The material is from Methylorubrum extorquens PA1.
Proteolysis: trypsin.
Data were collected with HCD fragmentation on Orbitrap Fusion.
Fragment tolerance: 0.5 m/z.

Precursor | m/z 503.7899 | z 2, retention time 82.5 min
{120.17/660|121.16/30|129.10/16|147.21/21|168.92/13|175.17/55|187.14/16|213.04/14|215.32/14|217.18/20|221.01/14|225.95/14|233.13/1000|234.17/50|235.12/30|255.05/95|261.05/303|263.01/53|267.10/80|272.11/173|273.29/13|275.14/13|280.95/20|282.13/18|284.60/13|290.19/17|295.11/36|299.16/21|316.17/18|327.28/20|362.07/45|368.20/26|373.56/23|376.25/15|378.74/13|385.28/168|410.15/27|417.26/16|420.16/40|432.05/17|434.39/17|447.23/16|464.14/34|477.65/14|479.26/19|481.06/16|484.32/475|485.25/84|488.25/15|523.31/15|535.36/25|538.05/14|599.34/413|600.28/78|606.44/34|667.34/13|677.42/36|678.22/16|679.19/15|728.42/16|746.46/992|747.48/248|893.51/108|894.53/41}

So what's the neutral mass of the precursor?
1005.565 Da. Working: subtract the proton mass 1.00728 from the m/z, then multiply by 2.

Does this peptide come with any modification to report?
No.

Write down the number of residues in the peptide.
Number of residues: 8.

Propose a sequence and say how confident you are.
#1 LFFDVIPR 99%

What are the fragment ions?
175.17 y1, 272.11 y2, 385.28 y3, 484.32 y4, 599.34 y5, 746.46 y6, 893.51 y7, 261.05 b2, 255.05 y2-NH3, 368.20 y3-NH3, 233.13 a2, 120.17 F immonium, 485.25 y4 13C, 600.28 y5 13C, 747.48 y6 13C, 894.53 y7 13C

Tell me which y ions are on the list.
y1, y2, y3, y4, y5, y6 and y7.